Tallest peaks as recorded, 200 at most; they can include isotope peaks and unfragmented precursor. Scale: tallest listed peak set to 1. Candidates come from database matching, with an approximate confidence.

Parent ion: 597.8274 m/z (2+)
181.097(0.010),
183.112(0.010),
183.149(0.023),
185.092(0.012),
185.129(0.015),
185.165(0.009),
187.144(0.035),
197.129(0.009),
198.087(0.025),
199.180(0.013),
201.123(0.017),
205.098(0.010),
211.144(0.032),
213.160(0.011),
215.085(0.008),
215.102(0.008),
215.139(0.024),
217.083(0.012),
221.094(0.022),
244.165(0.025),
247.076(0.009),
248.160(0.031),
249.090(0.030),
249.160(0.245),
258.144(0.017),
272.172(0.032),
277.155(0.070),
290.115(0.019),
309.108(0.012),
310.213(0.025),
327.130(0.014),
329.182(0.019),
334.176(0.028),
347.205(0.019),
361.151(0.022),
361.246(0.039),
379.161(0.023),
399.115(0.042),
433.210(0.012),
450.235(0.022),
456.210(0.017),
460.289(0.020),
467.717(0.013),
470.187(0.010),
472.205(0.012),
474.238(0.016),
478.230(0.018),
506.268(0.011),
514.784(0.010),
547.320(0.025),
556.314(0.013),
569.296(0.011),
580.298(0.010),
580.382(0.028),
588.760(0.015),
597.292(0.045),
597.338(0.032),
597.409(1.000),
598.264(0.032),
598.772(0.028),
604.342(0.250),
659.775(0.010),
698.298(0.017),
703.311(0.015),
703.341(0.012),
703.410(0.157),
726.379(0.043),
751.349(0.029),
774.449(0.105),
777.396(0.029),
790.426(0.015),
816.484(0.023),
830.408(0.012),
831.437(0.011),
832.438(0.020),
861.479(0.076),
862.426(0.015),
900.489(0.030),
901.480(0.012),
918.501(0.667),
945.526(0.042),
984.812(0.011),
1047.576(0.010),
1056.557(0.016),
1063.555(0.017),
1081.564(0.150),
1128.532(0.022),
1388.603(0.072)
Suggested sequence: IYGSAVGSLATR 99%
Molecular formula: C52H87N15O17; Theoretical neutral mass: 1193.6404 Da; Precursor error: -0.2 ppm; Matched intensity: 47%; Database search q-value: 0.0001; Protein: Heat shock protein 70 homolog LHS1 (LHS1, P36016); Residues whose order the peaks leave open: A10-R12
Fragment matches:
183.112 → int SL-H2O
185.129 → int LA
201.123 → int SL
221.094 → int YG
249.160 → a2
258.144 → int SAV
277.155 → b2
329.182 → int GSLA
334.176 → b3
347.205 → y3
379.161 → int YGSA
460.289 → y4
474.238 → b5-H2O
547.320 → y5
604.342 → y6
703.410 → y7
774.449 → y8
861.479 → y9
900.489 → y10-H2O
901.480 → b10-H2O
918.501 → y10
1063.555 → y11-H2O
1081.564 → y11

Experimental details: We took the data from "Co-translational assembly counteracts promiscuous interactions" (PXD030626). In terms of species, the sample is from Saccharomyces cerevisiae. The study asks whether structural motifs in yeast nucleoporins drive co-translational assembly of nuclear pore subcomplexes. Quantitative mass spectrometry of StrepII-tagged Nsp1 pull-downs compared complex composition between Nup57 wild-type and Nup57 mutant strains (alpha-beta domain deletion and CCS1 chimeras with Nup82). Protease for the digest: trypsin. The peptides were measured on Orbitrap Fusion Lumos. Note that fragments of known charge are reported as if singly charged.